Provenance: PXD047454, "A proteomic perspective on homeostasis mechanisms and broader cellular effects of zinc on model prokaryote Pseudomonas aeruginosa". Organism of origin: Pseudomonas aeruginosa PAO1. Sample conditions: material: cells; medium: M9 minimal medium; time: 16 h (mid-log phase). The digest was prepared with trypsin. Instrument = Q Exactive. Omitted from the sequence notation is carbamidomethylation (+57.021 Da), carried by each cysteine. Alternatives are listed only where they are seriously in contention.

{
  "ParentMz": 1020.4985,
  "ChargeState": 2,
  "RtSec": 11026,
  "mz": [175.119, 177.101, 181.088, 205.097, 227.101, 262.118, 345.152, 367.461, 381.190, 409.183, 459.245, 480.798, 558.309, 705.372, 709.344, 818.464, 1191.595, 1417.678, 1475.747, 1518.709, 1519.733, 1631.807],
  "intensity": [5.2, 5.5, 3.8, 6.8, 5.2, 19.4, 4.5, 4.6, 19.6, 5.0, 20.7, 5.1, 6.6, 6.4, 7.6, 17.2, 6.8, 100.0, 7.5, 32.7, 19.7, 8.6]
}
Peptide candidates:
* GFGFITPESGNDLFVHFR	99%
Modifications: none
Mass error: -3.8 ppm
Cleavages seen: 11 of 17
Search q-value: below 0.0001
From protein: Major cold shock protein CspA (cspA, P95459)
Protein positions: 17-34
Protein's organism: Pseudomonas aeruginosa
Residues whose order the peaks leave open: G1-F2, P7-E8, S9-D12, H16-F17
Identified fragments:
y1	175.119
y3	459.245
y4	558.309
y5	705.372
y6	818.464
y10	1191.595
y12	1417.678
y12^2+	709.344
y13	1518.709
y14	1631.807
b2	205.097
b3	262.118
b4	409.183
a2	177.101
a4	381.190
int. PE	227.101